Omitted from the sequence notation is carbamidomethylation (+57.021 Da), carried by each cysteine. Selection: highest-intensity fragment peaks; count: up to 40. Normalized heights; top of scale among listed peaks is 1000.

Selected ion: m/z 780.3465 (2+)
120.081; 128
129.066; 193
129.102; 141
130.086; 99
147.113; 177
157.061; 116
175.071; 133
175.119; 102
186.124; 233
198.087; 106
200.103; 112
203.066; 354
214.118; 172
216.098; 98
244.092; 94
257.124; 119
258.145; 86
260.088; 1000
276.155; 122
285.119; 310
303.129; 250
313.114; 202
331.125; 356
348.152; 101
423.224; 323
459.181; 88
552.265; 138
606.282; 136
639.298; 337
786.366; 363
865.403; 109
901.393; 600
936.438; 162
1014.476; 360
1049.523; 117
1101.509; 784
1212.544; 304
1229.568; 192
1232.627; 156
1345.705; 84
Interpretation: SDGAQSLDFSEFEK
Posterior probability: 99%
Formula: C67H98N16O27 | Calculated mass: 1558.6787 Da | Backbone bonds with an ion: 12 of 13 | Species: Myxococcus xanthus | Neutral mass: 1558.678 Da | Residues whose order the peaks leave open: S1-D2
Matched peaks:
* 120.081 = imm F
* 129.066 = internal-GA
* 129.102 = y1-H2O
* 130.086 = y1-NH3
* 147.113 = y1
* 175.071 = a2
* 198.087 = internal-QS-H2O
* 200.103 = internal-AQ
* 203.066 = b2
* 216.098 = internal-QS
* 244.092 = internal-DGA
* 257.124 = internal-GAQ
* 258.145 = y2-H2O
* 260.088 = b3
* 276.155 = y2
* 303.129 = a4
* 313.114 = b4-H2O
* 331.125 = b4
* 423.224 = y3
* 459.181 = b5
* 552.265 = y4
* 606.282 = y10-H2O²⁺
* 639.298 = y5
* 786.366 = y6
* 901.393 = y7
* 1014.476 = y8
* 1101.509 = y9
* 1212.544 = y10-NH3
* 1229.568 = y10

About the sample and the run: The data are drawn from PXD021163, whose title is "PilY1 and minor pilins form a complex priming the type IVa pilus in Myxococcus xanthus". The sample derives from Myxococcus xanthus DK 1622. Cells lysed in 2% SLS at 95 °C, reduced (TCEP), alkylated (iodoacetamide), acetone precipitated, trypsin digested, C18 desalted; nanoLC C18 120 min gradient on Q Exactive Plus, data-dependent MS/MS, label-free quantification (iBAQ). Conditions of this sample: strain: DK1622 derivative. The protease here was trypsin.